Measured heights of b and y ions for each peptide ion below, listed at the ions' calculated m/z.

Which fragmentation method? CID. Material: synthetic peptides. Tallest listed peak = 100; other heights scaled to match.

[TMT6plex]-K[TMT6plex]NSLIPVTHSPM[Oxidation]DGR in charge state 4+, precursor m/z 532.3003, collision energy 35
512.6485 = 100 (b10+++); 656.4236 = 52 (b8++); 632.3536 = 44 (b13+++); 507.8392 = 39 (b5++); 232.1404 = 37 (y2); 605.8998 = 35 (b7++); 591.2555 = 33 (y5); 483.6378 = 29 (b9+++)
678.2875 = 22 (y6); 508.2349 = 19 (y9++); 451.2972 = 13 (b4++); 408.1769 = 8 (y7++); 651.3607 = 8 (b14+++); 768.4691 = 8 (b10++); 296.1314 = 5 (y5++); 494.2028 = 5 (y4)
556.7613 = 5 (y10++); 724.9531 = 5 (b9++); 1014.6712 = 5 (b5); 458.7007 = 4 (y8++); 513.9243 = 4 (y14+++); 594.0112 = 4 (b12+++); 815.3464 = 4 (y7); 339.6474 = 3 (y6++)
394.7552 = 3 (b3++); 446.8993 = 3 (y12+++); 475.9100 = 3 (y13+++); 613.3033 = 3 (y11++); 1015.4626 = 3 (y9); 294.2177 = 1 (b1++); 347.1674 = 1 (y3)

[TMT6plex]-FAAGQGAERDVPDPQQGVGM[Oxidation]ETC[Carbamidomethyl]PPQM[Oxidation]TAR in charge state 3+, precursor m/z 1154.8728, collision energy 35
772.3887 = 100 (b13++); 1919.8408 = 20 (y17); 616.8147 = 14 (b10++); 1543.7703 = 7 (b13); 666.3489 = 5 (b11++); 816.4033 = 3 (y7); 960.4241 = 3 (y17++); 1324.1075 = 3 (b23++)
1331.6906 = 3 (b11); 948.9737 = 2 (b16++); 961.4941 = 2 (b8); 1027.0187 = 2 (b18++); 1066.4639 = 2 (y19++); 1077.4816 = 2 (y9); 1232.6221 = 2 (b10); 1410.5811 = 2 (y12)
1472.6527 = 2 (y27++); 377.2386 = 1 (b1); 448.2757 = 1 (b2); 519.3129 = 1 (b3); 884.9444 = 1 (b15++); 977.4844 = 1 (b17++); 1316.0835 = 1 (y23++)

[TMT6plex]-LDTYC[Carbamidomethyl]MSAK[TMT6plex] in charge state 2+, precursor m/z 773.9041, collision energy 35
458.2812 = 100 (b2); 1089.5270 = 99 (y7); 825.4160 = 44 (y5); 1204.5540 = 41 (y8); 376.2757 = 38 (y1); 988.4794 = 33 (y6); 665.3854 = 31 (y4); 534.3448 = 30 (y3)
559.3289 = 24 (b3); 722.3922 = 23 (b4); 882.4229 = 21 (b5); 343.2543 = 19 (b1); 1100.4954 = 19 (b7); 1013.4634 = 18 (b6); 447.3128 = 17 (y2); 1171.5325 = 15 (b8)
545.2672 = 2 (y7++)